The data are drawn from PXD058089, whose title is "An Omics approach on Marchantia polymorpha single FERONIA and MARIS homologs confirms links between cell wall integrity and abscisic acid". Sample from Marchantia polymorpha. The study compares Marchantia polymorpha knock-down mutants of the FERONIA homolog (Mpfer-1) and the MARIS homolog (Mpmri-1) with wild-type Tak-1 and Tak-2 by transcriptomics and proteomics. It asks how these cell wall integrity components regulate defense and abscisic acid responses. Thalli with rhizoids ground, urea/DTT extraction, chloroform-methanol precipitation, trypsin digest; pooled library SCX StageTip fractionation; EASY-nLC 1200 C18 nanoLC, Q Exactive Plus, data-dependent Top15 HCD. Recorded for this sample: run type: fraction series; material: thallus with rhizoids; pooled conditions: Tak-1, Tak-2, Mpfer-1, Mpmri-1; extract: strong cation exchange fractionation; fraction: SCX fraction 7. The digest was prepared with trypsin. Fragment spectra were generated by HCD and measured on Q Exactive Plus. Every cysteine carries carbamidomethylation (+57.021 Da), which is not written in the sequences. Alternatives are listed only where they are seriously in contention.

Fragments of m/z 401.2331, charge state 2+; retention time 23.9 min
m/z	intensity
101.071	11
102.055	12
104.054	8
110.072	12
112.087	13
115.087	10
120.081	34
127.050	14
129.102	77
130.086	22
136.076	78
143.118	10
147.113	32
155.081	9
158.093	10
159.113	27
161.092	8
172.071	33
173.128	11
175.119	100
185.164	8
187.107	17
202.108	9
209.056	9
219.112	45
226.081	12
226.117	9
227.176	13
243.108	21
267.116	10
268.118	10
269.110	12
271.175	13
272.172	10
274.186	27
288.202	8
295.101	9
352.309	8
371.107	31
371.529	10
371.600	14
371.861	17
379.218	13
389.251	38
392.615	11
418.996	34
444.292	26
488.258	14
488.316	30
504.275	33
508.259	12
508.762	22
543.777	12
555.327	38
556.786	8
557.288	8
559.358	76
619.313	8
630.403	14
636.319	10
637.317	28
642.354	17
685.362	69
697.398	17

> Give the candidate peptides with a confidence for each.
NGAAVTLR
Probability correct: 0.99

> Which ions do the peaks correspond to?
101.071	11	unknown
102.055	12	unknown
104.054	8	unknown
110.072	12	unknown
112.087	13	immonium R-NH3
115.087	10	unknown
120.081	34	unknown
127.050	14	unknown
129.102	77	unknown
130.086	22	unknown
136.076	78	unknown
143.118	10	unknown
147.113	32	unknown
155.081	9	unknown
158.093	10	y1-NH3+
159.113	27	unknown
161.092	8	unknown
172.071	33	b2+
173.128	11	unknown
175.119	100	y1+
185.164	8	unknown
187.107	17	unknown
202.108	9	unknown
209.056	9	unknown
219.112	45	unknown
226.081	12	b3-NH3+
226.117	9	unknown
227.176	13	unknown
243.108	21	b3+
267.116	10	unknown
268.118	10	unknown
269.110	12	unknown
271.175	13	y2-NH3+
272.172	10	unknown
274.186	27	unknown
288.202	8	y2+
295.101	9	unknown
352.309	8	unknown
371.107	31	unknown
371.529	10	unknown
371.600	14	unknown
371.861	17	unknown
379.218	13	unknown
389.251	38	y3+
392.615	11	unknown
418.996	34	unknown
444.292	26	unknown
488.258	14	unknown
488.316	30	y4+
504.275	33	unknown
508.259	12	unknown
508.762	22	unknown
543.777	12	unknown
555.327	38	unknown
556.786	8	unknown
557.288	8	unknown
559.358	76	y5+
619.313	8	unknown
630.403	14	unknown
636.319	10	unknown
637.317	28	unknown
642.354	17	unknown
685.362	69	unknown
697.398	17	unknown

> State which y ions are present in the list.
y1, y2, y3, y4 and y5.

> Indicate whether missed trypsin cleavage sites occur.
No site was missed.

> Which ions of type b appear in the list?
b2 and b3.

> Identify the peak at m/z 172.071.
m/z 172.071 is b2+: the first 2 residues (NG), charge 1+.